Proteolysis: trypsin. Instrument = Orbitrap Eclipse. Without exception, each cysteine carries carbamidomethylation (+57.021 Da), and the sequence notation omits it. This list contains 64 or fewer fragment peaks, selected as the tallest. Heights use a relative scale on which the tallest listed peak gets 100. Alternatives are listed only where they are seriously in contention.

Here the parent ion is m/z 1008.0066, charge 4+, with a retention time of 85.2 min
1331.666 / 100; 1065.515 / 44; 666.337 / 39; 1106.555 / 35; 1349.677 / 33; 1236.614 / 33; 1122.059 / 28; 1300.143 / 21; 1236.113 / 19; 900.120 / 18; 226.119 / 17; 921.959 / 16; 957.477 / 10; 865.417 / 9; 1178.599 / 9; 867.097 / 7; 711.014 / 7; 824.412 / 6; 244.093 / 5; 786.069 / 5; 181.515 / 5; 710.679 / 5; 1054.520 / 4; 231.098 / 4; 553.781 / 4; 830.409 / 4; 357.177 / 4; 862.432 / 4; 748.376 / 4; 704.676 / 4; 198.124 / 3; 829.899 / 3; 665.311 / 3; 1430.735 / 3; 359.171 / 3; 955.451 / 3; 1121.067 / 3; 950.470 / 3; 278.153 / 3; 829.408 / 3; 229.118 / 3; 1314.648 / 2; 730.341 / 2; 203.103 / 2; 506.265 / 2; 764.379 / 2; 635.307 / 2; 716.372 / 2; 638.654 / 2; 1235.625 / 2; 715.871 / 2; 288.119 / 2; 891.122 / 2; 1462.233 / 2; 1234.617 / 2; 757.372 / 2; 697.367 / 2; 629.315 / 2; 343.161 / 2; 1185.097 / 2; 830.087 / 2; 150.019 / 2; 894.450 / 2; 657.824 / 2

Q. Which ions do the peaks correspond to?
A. y2 +MK = 278.153 | y4 +EV = 506.265 | y5 +E = 635.307 | y7 +NL = 862.432 | y9 +PF = 1106.555 | y9++ = 553.781 | y10 +Q = 1234.617 | y11 +P = 1331.666 | y11++ = 666.337 | y12 +V = 1430.735 | y12++ = 715.871 | b2 +TE = 231.098 | b3 +G = 288.119 | b14++ = 665.311 | b16++ +VV = 764.379 | b17++ +M = 829.899 | b18++ +A = 865.417 | b19++ +I = 921.959 | b20++ +A = 957.477 | b20+++ = 638.654 | b22++ +TD = 1065.515 | b22+++ = 710.679 | b23++ +L = 1122.059 | b24++ +L = 1178.599 | b24+++ = 786.069 | b25++ +D = 1236.113 | b25+++ = 824.412 | b26++ +Q = 1300.143 | b26+++ = 867.097 | b27++ +V = 1349.677 | b27+++ = 900.120 | b29++ +PQ = 1462.233 | y11-NH3 = 1314.648 | y11-NH3++ = 657.824 | a2 = 203.103 | internal PQ-CO = 198.124 | internal PQ = 226.119 | internal DL = 229.118 | internal DQ = 244.093 | internal DQV = 343.161 | internal LDQ = 357.177 | internal PFN = 359.171 | internal PQPFNL = 697.367 | internal PFNLEE = 730.341 | b22+++ iso1 = 711.014 | y12++ iso1 = 716.372 | y10 iso1 = 1235.625 | b25++ iso1 = 1236.614

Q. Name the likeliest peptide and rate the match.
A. TEGAAGGAGTRREDVVMAIATDLLDQVPQPFNLEEVMK (near certain)

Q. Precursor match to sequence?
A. From the calculated m/z, 1008.0069, an error of -0.3 ppm follows.